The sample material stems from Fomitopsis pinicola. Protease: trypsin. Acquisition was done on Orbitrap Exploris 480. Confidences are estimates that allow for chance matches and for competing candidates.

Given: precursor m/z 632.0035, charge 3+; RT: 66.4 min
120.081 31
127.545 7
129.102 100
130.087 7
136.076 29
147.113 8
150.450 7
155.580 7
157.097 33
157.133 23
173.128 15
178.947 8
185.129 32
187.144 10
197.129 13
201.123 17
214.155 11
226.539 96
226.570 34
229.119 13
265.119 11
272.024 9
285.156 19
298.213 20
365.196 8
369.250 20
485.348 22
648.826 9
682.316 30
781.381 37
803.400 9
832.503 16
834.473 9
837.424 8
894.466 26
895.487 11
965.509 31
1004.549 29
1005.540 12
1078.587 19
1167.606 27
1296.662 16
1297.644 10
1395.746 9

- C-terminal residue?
  That is lysine (K).

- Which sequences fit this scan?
  GVQLTVEYGDFAEPLKK, probability 0.99

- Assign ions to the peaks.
  y1 (147.113); y4 (485.348); y7 (832.503); y9 (1004.549); y10 (1167.606); y11 (1296.662); y11^2 (648.826); b2 (157.097); b3 (285.156); y1-NH3 (130.087); a2 (129.102); imm(F) (120.081); imm(Y) (136.076)
Apparently also in the isolation window: AIIALVTEYNR (2+, m/z 631.86): b2 (185.129); b3 (298.213); b4 (369.250); y5 (682.316); y6 (781.381); y7 (894.466); y8 (965.509); y9 (1078.587)